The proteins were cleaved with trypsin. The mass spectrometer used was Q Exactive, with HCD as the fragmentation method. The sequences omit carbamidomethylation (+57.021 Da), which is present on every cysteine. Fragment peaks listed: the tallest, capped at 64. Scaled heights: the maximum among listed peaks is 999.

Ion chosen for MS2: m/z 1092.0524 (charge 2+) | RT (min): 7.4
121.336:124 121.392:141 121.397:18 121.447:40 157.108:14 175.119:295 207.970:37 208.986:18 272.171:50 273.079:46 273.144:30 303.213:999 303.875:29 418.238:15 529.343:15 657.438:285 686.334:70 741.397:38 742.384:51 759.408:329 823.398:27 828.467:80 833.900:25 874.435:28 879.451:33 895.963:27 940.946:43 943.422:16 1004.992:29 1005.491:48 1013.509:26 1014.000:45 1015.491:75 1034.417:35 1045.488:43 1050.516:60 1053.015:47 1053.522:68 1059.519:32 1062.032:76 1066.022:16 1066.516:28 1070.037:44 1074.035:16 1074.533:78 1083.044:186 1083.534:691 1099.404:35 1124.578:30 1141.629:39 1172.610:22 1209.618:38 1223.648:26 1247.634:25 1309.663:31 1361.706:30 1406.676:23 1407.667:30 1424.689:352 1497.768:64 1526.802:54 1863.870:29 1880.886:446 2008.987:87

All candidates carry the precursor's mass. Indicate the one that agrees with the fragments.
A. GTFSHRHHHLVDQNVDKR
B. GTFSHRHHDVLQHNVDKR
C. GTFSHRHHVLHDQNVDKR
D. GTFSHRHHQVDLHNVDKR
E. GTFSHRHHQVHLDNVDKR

GTFSHRHHVLHDQNVDKR, option C. Matched b and y ion counts: 17 for A, 13 for B, 20 for C, 13 for D and 13 for E.

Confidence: 0.99
Annotated peaks: 157.108 y1-H2O | 175.119 y1 | 303.213 y2 | 418.238 y3 | 686.334 b6 | 741.397 y6-H2O | 742.384 y6-NH3 | 759.408 y6 | 823.398 b7 | 833.900 b14^2 | 874.435 y7 | 895.963 y14^2 | 940.946 b16^2 | 943.422 b8-NH3 | 1004.992 b17^2 | 1005.491 b17^2+i | 1059.519 b9 | 1083.044 precursor-H2O^2 | 1083.534 precursor-NH3^2 | 1124.578 y9 | 1172.610 b10 | 1223.648 y10 | 1309.663 b11 | 1406.676 b12-H2O | 1407.667 b12-NH3 | 1424.689 b12 | 1497.768 y12 | 1863.870 b16-NH3 | 1880.886 b16 | 2008.987 b17